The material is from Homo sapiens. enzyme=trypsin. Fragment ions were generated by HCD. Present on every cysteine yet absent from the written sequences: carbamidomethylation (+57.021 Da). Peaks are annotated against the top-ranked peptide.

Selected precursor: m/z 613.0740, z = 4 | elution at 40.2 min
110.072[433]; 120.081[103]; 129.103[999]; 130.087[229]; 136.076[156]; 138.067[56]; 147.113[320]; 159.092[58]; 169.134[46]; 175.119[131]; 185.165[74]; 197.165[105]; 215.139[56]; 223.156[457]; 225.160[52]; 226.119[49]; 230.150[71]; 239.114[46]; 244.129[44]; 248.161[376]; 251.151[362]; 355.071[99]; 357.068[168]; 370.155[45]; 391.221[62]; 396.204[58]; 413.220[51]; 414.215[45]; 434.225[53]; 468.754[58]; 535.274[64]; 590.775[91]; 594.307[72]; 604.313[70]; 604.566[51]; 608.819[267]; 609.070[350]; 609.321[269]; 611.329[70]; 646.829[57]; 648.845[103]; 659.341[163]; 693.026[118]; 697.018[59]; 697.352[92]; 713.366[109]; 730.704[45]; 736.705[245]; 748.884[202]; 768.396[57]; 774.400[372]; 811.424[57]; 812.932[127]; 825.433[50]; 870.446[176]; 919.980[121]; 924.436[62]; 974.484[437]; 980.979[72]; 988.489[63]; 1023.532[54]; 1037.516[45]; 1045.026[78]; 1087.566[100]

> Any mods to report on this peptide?
Nope.

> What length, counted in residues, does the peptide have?
21 residues.

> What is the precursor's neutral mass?
2448.267 Da; that is (m/z − 1.00728) times 4.

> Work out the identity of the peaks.
m/z 129.103: y1-18
m/z 110.072: imm H
m/z 248.161: y2
m/z 774.400: y20^3
m/z 609.070: parent-17^4 isotope
m/z 147.113: y1
m/z 609.321: parent-17^4 2nd isotope
m/z 608.819: parent-17^4
m/z 736.705: y19^3
m/z 130.087: y1-17
m/z 748.884: y13^2
m/z 870.446: y15^2
m/z 659.341: y17^3
m/z 136.076: imm Y
m/z 812.932: y14^2
m/z 919.980: y16^2
m/z 693.026: y18^3
m/z 713.366: y12^2
m/z 648.845: y11^2
m/z 697.352: b18^3 isotope
m/z 1045.026: b18^2
m/z 594.307: b5-17
m/z 230.150: y2-18
m/z 611.329: b5
m/z 988.489: b17^2
m/z 697.018: b18^3
m/z 468.754: b8-17^2
m/z 768.396: b20^3
m/z 215.139: internal LT
m/z 225.160: b2-17
m/z 413.220: b7^2
m/z 825.433: b7
m/z 239.114: internal TH
m/z 370.155: internal MTH
m/z 244.129: internal DK

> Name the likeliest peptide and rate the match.
KLMTHVDKAEGTTYRDELLTK
Conf.: 99%